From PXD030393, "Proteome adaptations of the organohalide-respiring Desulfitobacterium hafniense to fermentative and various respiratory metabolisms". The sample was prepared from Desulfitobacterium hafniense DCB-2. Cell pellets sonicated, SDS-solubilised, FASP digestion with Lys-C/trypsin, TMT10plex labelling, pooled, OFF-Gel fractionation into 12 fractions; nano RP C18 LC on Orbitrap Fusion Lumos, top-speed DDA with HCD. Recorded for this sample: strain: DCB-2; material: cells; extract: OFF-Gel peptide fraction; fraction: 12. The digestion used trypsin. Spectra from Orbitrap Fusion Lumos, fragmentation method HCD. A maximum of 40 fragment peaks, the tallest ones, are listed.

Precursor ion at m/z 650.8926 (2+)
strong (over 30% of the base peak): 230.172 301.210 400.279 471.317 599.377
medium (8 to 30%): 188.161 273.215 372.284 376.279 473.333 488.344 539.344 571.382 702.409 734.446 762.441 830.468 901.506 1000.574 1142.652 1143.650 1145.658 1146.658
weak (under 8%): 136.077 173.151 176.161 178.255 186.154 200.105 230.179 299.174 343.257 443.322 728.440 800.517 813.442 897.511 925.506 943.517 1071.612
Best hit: [TMT6plex]-AVAQYYK[TMT6plex] [99%]
Modifications: a TMT 6/10/11-plex tag on the N-terminus and a TMT 6/10/11-plex tag on K7
Precursor error: +8.7 ppm
Intensity explained: 80%
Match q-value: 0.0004
From protein: 7-cyano-7-deazaguanine synthase (queC, B8G1I4)
Protein positions: 48-54
Fragment assignments:
- imm(Y), 136.077
- AQ internal, 200.105
- intact tag, 230.172
- a1, 273.215
- VAQ internal, 299.174
- b1, 301.210
- a2, 372.284
- y1, 376.279
- b2, 400.279
- a3, 443.322
- b3, 471.317
- y2, 539.344
- a4, 571.382
- b4, 599.377
- y3, 702.409
- a5, 734.446
- b5, 762.441
- y4-NH3, 813.442
- y4, 830.468
- a6, 897.511
- y5, 901.506
- b6, 925.506
- y6, 1000.574